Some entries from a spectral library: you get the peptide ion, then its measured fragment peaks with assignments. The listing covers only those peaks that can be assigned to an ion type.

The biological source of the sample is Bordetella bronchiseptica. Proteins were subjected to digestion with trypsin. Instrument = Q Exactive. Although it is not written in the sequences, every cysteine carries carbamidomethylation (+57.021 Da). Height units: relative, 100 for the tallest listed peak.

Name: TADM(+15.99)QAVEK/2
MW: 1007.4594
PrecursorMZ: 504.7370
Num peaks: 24
101.072 31 Q immonium
129.103 39 y_1-H2O
130.087 16 y_1-NH3
143.118 5 internal AV-CO
145.098 100 a_2
147.113 24 y_1
155.082 6 b_2-H2O
171.113 5 internal AV
173.093 31 b_2
200.103 8 internal QA
258.146 17 y_2-H2O
263.070 7 internal DM(+15.99)
276.156 14 y_2
288.120 11 b_3
375.225 7 y_3
391.129 6 internal DM(+15.99)Q
446.263 10 y_4
462.167 9 internal ADM(+15.99)Q
557.297 8 y_5-NH3
574.321 8 y_5
657.358 5 y_6-CH4SO
721.357 5 y_6
772.389 21 y_7-CH4SO
836.390 18 y_7
Chance of being right: 0.99

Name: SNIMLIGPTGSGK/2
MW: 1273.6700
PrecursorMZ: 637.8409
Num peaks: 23
104.053 9 M immonium
129.102 22 y_1-H2O
143.118 5 internal IG-CO
147.113 6 y_1
155.081 6 internal GP
171.112 6 internal IG
174.087 5 a_2
185.056 9 b_2-NH3
199.106 6 internal PT
202.082 100 b_2
204.134 8 y_2
217.135 9 internal IM-CO
245.131 12 internal IM
287.171 7 a_3
315.165 40 b_3
348.189 13 y_4
446.207 9 b_4
546.286 19 y_6
585.297 6 y_7-H2O
603.311 45 y_7
716.391 25 y_8
829.479 13 y_9
960.518 10 y_10
Chance of being right: 0.99

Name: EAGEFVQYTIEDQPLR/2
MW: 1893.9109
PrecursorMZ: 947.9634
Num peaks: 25
101.071 33 Q immonium
102.055 39 a_1
120.081 100 F immonium
136.075 65 Y immonium
159.077 18 internal GE-CO
173.091 18 a_2
175.119 69 y_1
183.076 36 b_2-H2O
187.071 88 internal GE
201.087 18 b_2
258.107 34 b_3
334.139 34 internal GEF
369.139 56 b_4-H2O
385.254 26 y_3
513.315 69 y_4
516.208 27 b_5-H2O
757.383 26 y_6
870.459 17 y_7
971.516 48 y_8
1134.578 67 y_9
1245.608 20 y_10-NH3
1262.632 70 y_10
1361.701 22 y_11
1362.710 24 y_11 isotope
1508.765 19 y_12
Chance of being right: 0.99

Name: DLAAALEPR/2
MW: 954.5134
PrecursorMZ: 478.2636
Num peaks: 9
175.119 37 y_1
201.123 100 a_2
229.117 58 b_2
255.144 20 y_2-NH3
272.170 42 y_2
300.158 12 b_3
585.335 16 y_5
656.374 22 y_6
727.412 24 y_7
Chance of being right: 0.99

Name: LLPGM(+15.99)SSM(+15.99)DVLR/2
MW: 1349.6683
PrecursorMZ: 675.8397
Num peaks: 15
175.119 100 y_1
199.181 58 a_2
227.174 17 b_2
288.202 18 y_2
302.116 19 internal PGM(+15.99)
387.270 29 y_3
530.756 78 y_10-CH4SO++
562.756 54 y_10++
736.363 20 y_6
759.402 20 y_7-CH4SO
823.400 24 y_7
906.436 16 y_8-CH4SO
1027.449 26 y_9
1060.507 31 y_10-CH4SO
1124.504 21 y_10
Chance of being right: 0.99